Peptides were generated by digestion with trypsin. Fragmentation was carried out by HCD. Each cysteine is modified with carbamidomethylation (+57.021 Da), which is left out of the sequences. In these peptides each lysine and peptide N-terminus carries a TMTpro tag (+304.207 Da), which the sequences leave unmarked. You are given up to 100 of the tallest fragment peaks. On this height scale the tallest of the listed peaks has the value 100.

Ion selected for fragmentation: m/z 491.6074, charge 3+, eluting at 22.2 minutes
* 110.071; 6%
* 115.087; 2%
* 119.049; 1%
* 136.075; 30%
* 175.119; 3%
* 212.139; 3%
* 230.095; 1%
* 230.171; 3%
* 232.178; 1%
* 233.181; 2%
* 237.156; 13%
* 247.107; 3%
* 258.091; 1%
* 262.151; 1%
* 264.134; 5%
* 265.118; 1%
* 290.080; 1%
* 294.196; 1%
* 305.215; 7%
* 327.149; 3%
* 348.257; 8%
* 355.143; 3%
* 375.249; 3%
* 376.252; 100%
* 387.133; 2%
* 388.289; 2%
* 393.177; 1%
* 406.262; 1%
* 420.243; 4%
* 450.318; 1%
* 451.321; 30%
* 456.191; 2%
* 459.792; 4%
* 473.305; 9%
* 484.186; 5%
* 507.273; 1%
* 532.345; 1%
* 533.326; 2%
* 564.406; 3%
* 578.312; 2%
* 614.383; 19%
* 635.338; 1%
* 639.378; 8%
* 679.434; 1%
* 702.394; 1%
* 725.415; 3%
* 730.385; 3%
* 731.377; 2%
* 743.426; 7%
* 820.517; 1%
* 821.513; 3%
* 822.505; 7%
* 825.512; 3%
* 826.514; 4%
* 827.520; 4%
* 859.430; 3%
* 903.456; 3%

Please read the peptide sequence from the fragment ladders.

Since the precursor at m/z 491.6074 has charge 3+, its neutral mass is 1471.800 Da.

y ladder from the C-terminus, baseline water + proton = 19.018:
y1 451.321: +432.303 = K(+304.21)
y2 614.383: +163.062 = Y
y3 743.426: +129.043 = E
y4 903.456: +160.030 = C(+57.02)
Step from the final y ion to the whole peptide (MH+): 569.35 = an unassigned stretch

The b ladder begins at 1.007 (a proton) and is read from the N-terminus:
b1 376.252: +375.245 = A with the terminal +304.21
b2 473.305: +97.053 = P
b4 730.385: +257.080 = a gap (could be C(+57.02) + P, in either order)
b5 859.430: +129.045 = E
From the last b ion to the whole peptide (MH+ - H2O): 595.37 = a gap (could be K(+304.21) + Y, in either order)

Across the two ladders, b 473.305 to the complement of y 903.456: 97.05 = P

For the matched peptide, APPCEYK, the calculated mass is 1471.799 Da.

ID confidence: very high, 99%
Annotated peaks: 376.252: b1; 451.321: y1; 136.075: imm Y; 614.383: y2; 473.305: b2; 348.257: a1; 743.426: y3; 305.215: tag ion; 484.186: int. PPCE; 730.385: b4; 355.143: int. PPC; 725.415: y3-18; 903.456: y4; 859.430: b5; 387.133: int. PCE; 702.394: a4; 230.095: int. PC-28; 258.091: int. PC; 290.080: int. CE